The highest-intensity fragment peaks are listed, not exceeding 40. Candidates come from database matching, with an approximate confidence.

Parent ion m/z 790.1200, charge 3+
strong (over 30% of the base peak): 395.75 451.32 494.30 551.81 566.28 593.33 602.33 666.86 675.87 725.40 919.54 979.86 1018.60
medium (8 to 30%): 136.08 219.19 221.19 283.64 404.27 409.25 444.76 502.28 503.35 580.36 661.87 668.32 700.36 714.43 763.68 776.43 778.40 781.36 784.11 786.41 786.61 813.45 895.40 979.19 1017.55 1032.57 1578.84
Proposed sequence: [iTRAQ8plex]-YIVHAVDTFVEPLEK[iTRAQ8plex] (0.99)
Modified residues: an iTRAQ 8-plex tag on the N-terminus and an iTRAQ 8-plex tag on K15 | Elemental formula: C97[13C]14H174N24[15N]2O30 | Precursor mass error: +3.5 ppm | Explained intensity: 61% | Cleavages seen: 10 of 14 | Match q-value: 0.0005 | Protein match: TATA-binding protein interacting (TIP20) domain-containing protein (PTTT1_LOCUS8438, A0A8J9X1Z0) | Position in protein: 1359-1373 | Measured neutral mass: 2367.338 Da
Fragment ions: 136.08 [imm Y], 395.75 [y4++], 409.25 [b4++], 444.76 [b5++], 451.32 [y1], 494.30 [b6++], 551.81 [b7++], 580.36 [y2], 593.33 [b8-H2O++], 602.33 [b8++], 666.86 [b9-H2O++], 675.87 [b9++], 725.40 [b10++], 776.43 [y11++], 784.11 [precursor-H2O+++], 919.54 [y5], 1018.60 [y6], 1578.84 [b11]

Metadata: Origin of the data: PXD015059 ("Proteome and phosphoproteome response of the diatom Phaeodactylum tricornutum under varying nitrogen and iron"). Taxonomy: Phaeodactylum tricornutum. Proteins were subjected to digestion with trypsin. Instrument: LTQ Orbitrap Velos.